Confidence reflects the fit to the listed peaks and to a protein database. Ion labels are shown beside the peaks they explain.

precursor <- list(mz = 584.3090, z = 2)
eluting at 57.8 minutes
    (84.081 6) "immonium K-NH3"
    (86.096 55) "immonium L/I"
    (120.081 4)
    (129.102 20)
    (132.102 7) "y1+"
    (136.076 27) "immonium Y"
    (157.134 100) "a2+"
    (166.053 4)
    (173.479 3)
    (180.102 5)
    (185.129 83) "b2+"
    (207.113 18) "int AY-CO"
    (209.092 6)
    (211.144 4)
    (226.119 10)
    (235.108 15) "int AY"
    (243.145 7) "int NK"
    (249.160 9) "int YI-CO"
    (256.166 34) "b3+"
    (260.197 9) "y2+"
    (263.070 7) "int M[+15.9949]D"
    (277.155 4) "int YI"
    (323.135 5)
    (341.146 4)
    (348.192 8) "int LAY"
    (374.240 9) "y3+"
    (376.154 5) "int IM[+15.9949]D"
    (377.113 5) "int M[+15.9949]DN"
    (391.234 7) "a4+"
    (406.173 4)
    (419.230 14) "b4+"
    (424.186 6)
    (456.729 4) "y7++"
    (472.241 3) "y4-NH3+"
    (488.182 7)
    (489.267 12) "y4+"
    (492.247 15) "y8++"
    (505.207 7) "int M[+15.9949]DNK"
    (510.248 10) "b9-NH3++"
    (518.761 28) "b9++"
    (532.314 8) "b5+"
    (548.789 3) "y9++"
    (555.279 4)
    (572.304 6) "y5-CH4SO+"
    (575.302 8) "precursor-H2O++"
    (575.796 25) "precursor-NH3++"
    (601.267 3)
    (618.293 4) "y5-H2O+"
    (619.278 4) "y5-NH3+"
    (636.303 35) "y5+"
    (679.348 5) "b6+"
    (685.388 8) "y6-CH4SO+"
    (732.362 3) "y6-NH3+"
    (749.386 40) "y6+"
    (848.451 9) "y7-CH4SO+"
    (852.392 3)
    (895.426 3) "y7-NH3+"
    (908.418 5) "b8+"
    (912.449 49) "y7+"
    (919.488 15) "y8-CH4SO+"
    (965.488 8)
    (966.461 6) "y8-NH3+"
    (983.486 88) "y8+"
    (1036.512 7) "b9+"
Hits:
- ALAYIM[+15.9949]DNKL, 99%
Theoretical neutral mass: 1166.6005 Da
Error: +2.5 ppm
Explained intensity: 89%
Backbone bonds with an ion: 9 of 9
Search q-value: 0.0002
From protein: Helicase-like transcription factor (HLTF, Q14527)
Location: 118-127
Protein's organism: Homo sapiens
Precursor neutral mass: 1166.603 Da
Residues the ladder does not order: none

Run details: Taxonomy: Homo sapiens. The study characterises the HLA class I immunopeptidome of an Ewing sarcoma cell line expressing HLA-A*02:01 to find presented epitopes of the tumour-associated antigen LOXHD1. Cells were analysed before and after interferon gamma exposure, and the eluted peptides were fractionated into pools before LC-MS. The sample: run type: fraction series; strain: SK-N-MC expressing HLA-A*02:01; material: cells; health: Ewing sarcoma; treatment: interferon gamma; dose: 100 IU/mL; time: 24 h; extract: HLA class I peptides (bb7.2 immunoprecipitation); fraction: 4. The experiment did not involve protease digestion of the sample. The peptide ions were fragmented by HCD; the mass spectrometer was Orbitrap Fusion.